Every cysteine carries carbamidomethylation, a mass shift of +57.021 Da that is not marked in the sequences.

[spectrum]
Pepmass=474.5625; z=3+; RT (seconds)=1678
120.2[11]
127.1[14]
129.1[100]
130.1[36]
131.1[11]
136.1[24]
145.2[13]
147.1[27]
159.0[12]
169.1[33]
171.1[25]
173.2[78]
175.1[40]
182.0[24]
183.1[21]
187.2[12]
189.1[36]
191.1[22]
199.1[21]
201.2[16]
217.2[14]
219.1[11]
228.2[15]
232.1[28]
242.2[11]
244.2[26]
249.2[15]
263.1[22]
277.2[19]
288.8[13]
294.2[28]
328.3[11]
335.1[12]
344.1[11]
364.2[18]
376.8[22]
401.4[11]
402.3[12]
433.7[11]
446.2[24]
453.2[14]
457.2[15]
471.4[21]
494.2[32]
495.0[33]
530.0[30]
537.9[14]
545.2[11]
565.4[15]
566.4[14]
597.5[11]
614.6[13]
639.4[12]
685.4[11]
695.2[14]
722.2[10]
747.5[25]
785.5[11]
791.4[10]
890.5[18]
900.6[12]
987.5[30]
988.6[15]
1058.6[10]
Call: TDM[Oxidation]APVDRPEFK 0.99
Mods: oxidation on M3; Theoretical neutral mass: 1420.6657 Da; Mass error: +0.0 ppm; Explained intensity: 34%; Backbone bonds with an ion: 7 of 11; Protein match: Sorbitol utilization protein SOU2 (MSMEG_3604, A0QYB9); Residues: 197-208; Species: Mycolicibacterium smegmatis; Order not shown by the fragments: T1-D2, D7-E10
Fragment annotation: 147.1: y1 | 294.2: y2 | 791.4: y6 | 890.5: y7 | 446.2: y7^2+ | 987.5: y8 | 494.2: y8^2+ | 1058.6: y9 | 530.0: y9^2+ | 217.2: b2 | 364.2: b3 | 129.1: y1-18 | 277.2: y2-17 | 199.1: b2-18 | 189.1: a2 | 120.2: imm. F | 988.6: y8 M+1

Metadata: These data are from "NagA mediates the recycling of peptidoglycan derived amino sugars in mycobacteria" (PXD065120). The sample under study is from Mycolicibacterium smegmatis. The sample: material: whole cells; medium: Middlebrook 7H9; time: mid-exponential phase (OD600 0.8); genotype: nagA deletion mutant. Digest: trypsin. Acquired on Orbitrap Fusion. MS2 resolution: low (0.5 m/z tolerance).